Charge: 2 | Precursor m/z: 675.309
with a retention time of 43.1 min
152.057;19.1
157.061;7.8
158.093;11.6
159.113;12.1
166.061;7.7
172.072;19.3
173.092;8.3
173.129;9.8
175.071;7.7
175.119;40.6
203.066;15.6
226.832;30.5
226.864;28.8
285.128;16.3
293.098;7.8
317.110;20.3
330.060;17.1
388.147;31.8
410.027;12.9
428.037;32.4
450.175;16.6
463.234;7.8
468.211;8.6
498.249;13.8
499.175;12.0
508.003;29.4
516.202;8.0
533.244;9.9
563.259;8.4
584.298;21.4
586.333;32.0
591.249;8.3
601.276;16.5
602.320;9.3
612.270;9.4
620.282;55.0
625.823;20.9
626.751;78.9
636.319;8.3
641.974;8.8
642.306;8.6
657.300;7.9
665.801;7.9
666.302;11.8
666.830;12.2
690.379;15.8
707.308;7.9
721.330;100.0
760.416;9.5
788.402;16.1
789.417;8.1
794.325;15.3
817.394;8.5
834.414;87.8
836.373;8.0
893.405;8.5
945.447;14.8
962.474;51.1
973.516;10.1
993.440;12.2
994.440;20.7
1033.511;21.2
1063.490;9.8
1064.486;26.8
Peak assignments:
175.119	y1 +R
450.175	y3 +C(+57.02)D
563.259	y4 +L
620.282	y5 +G
721.330	y6 +T
834.414	y7 +L
962.474	y8 +Q
1033.511	y9 +A
203.066	b2 +SD
317.110	b3 +N
388.147	b4 +A
516.202	b5 +Q
158.093	y1-NH3
817.394	y7-NH3
945.447	y8-NH3
499.175	b5-NH3
175.071	a2
666.302	precursor-H2O++
First choice: SDNAQLTGLC(+57.02)DR 0.99
Modifications: carbamidomethylation on C10
Formula: C52H88N18O22S
Intensity explained: 42%
Bond coverage: 9 of 11
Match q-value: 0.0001
Protein: Ribonuclease T (rnt, P66682)
Neutral mass: 1348.603 Da
Order taken from the database: S1-D2, C10-D11

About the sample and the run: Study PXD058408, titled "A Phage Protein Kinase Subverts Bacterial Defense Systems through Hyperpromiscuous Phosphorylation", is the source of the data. Derived from Escherichia coli. Cells were lysed in guanidinium buffer, proteins precipitated on filter plates and digested with trypsin, and phosphopeptides enriched with Fe-NTA beads. Sample conditions: material: cells. Protease: trypsin. The fragmentation method was HCD.